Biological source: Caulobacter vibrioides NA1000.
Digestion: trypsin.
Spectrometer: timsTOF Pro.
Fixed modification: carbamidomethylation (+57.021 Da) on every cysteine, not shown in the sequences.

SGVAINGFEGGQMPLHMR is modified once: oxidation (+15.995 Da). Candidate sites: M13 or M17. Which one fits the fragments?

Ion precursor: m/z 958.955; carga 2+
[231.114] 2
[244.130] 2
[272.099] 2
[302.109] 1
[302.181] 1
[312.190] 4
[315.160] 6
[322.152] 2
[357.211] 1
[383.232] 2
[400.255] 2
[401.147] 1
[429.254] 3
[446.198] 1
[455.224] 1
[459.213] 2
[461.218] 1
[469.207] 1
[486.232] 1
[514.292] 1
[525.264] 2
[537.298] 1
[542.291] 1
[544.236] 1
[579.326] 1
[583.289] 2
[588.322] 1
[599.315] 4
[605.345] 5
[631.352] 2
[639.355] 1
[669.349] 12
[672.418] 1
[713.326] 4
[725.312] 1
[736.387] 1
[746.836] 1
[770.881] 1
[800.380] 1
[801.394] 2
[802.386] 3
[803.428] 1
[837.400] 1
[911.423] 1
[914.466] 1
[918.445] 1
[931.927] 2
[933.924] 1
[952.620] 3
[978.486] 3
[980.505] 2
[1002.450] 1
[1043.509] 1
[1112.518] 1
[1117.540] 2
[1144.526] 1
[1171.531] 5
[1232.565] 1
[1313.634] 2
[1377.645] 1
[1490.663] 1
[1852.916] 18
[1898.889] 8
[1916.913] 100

Fits M17, not M13: y2 at 322.152, y3 at 459.213 and y5 at 669.349. Site: M17. Peptide: SGVAINGFEGGQMPLHM[Oxidation]R.

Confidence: high, 99%
Matched peaks: 244.13 = b3, 315.16 = b4, 322.15 = y2, 459.21 = y3, 525.26 = b6-NH3, 542.29 = b6, 599.32 = b7, 669.35 = y5, 736.39 = y6-CH4SO, 800.38 = y6, 837.40 = y15++, 911.42 = y7-NH3, 978.49 = y9-CH4SO, 1117.54 = b12, 1171.53 = y10, 1916.91 = parent